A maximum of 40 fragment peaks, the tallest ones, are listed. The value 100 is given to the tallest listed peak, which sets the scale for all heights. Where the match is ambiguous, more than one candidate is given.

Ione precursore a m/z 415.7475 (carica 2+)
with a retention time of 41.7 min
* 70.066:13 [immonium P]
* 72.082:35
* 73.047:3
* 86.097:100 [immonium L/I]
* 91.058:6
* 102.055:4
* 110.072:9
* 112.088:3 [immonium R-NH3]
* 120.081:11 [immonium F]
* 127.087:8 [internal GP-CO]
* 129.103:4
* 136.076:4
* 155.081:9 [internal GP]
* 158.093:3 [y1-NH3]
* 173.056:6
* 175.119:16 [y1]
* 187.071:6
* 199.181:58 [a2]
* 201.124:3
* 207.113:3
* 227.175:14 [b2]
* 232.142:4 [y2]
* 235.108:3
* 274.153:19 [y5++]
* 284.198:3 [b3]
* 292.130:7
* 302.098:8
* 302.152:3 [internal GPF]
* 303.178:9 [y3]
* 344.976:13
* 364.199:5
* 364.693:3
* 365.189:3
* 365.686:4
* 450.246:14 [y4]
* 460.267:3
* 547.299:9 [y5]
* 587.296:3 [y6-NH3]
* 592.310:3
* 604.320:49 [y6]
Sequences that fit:
* LLGPFAGR | 99%
Chemical formula: C39H63N11O9; Bond coverage: 6 of 7; Source protein: ATP-binding protein (Partial match) (FRAAL0035, Q0RUM1); Protein positions: 173-180; Protein's organism: Frankia alni; Neutral mass: 829.480 Da; Order not fixed by the main ion series: none

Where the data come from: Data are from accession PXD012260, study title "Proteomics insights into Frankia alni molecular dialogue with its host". Source species: Frankia alni ACN14a. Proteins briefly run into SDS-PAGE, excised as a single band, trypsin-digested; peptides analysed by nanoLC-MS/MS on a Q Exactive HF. Recorded for this sample: strain: ACN14a. Proteins were proteolysed with trypsin.